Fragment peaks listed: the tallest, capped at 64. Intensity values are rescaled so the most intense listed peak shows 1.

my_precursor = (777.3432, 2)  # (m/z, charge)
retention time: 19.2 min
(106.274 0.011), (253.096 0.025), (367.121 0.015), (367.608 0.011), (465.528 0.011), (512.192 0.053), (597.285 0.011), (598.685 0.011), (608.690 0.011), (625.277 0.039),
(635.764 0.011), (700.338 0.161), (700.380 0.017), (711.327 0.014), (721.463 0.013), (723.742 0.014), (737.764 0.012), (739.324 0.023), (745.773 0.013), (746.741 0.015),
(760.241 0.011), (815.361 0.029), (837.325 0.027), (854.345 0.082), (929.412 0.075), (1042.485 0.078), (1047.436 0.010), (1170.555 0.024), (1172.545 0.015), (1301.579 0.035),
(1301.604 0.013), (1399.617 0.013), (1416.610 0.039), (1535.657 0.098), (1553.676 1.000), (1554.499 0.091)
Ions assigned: 253.096 = b2 | 512.192 = b4 | 597.285 = a5 | 625.277 = b5 | 700.338 = y6 | 711.327 = a6 | 739.324 = b6 | 815.361 = y7 | 837.325 = b7-NH3 | 854.345 = b7 | 929.412 = y8 | 1042.485 = y9 | 1170.555 = y10 | 1301.579 = y11 | 1399.617 = y12-NH3 | 1416.610 = y12 | 1553.676 = p
Matches:
1) HDMQLNDPAENNR (99%)
Mods: none | Calculated monoisotopic mass: 1552.6689 Da | Precursor error: +1.9 ppm | Bonds covered: 7 of 12 | Protein: Destrin-like (cfl1l, A0A8C9YPG2) | Residues the ladder does not order: P8-R13

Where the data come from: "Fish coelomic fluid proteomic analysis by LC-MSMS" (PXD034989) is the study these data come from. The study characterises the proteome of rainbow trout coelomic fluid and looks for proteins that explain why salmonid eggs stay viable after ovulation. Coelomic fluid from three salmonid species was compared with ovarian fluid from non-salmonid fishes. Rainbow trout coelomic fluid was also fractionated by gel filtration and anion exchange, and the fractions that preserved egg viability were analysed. The protease used was trypsin. Instrument: timsTOF Pro.